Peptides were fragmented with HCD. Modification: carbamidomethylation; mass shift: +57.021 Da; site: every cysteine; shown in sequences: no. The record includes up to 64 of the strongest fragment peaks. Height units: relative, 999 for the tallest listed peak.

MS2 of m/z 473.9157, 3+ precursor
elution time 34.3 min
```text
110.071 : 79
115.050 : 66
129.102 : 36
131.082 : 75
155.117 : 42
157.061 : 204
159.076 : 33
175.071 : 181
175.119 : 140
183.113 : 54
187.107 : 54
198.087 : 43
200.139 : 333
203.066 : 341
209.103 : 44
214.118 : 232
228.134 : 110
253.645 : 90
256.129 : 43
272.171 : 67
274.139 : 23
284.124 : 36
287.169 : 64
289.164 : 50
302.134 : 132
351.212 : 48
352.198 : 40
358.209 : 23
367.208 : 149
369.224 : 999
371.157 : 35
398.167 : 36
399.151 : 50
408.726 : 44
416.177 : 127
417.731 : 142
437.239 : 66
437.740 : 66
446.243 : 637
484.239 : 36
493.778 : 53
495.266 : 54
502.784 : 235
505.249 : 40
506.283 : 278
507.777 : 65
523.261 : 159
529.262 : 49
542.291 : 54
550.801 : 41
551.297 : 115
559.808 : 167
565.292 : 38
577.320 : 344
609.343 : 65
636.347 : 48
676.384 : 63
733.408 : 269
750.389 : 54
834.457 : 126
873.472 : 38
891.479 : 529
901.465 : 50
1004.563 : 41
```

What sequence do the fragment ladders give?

Precursor (3+) at m/z 473.9157: neutral mass 1418.725 Da.

Here is the y series, read from the C-terminus and starting from water plus a proton (19.018):
y1 175.119: +156.101 = R
y2 272.171: +97.052 = P
y3 369.224: +97.053 = P
y4 506.283: +137.059 = H
y5 577.320: +71.037 = A
y6 676.384: +99.064 = V
y7 733.408: +57.024 = G
y8 834.457: +101.049 = T
y9 891.479: +57.022 = G
y10 1004.563: +113.084 = L/I
From the last y ion to the intact peptide (MH+): 415.17 = a stretch that the mass alone does not identify

b ladder, read from the N-terminal end, beginning with a proton (1.007):
b2 203.066: +202.059 = a gap (could be A + M, or D + S, in either order)
b3 302.134: +99.068 = V
b4 416.177: +114.043 = N
b5 529.262: +113.085 = L/I

That gives <202.059>VNLGTGVAHPPR; these steps do not settle the rest. Read L as L or I.

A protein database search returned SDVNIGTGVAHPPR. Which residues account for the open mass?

Gap 202.059 -> SD (202.059)
Peptide mass: 1418.727 Da (calculated).

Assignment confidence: 99%
Assignments:
* 175.119 = y1
* 272.171 = y2
* 369.224 = y3
* 506.283 = y4
* 253.645 = y4++
* 577.320 = y5
* 289.164 = y5++
* 676.384 = y6
* 733.408 = y7
* 367.208 = y7++
* 834.457 = y8
* 417.731 = y8++
* 891.479 = y9
* 446.243 = y9++
* 1004.563 = y10
* 502.784 = y10++
* 559.808 = y11++
* 609.343 = y12++
* 203.066 = b2
* 302.134 = b3
* 416.177 = b4
* 529.262 = b5
* 351.212 = y3-H2O
* 352.198 = y3-NH3
* 408.726 = y8-H2O++
* 873.472 = y9-H2O
* 437.239 = y9-H2O++
* 493.778 = y10-H2O++
* 550.801 = y11-H2O++
* 551.297 = y11-NH3++
* 284.124 = b3-H2O
* 398.167 = b4-H2O
* 399.151 = b4-NH3
* 175.071 = a2
* 274.139 = a3
* 131.082 = internal GT-CO
* 159.076 = internal GT
* 200.139 = internal NI-CO
* 209.103 = internal AH
* 214.118 = internal VN
* 228.134 = internal NI
* 110.071 = imm. H
* 437.740 = y9-H2O++ iso1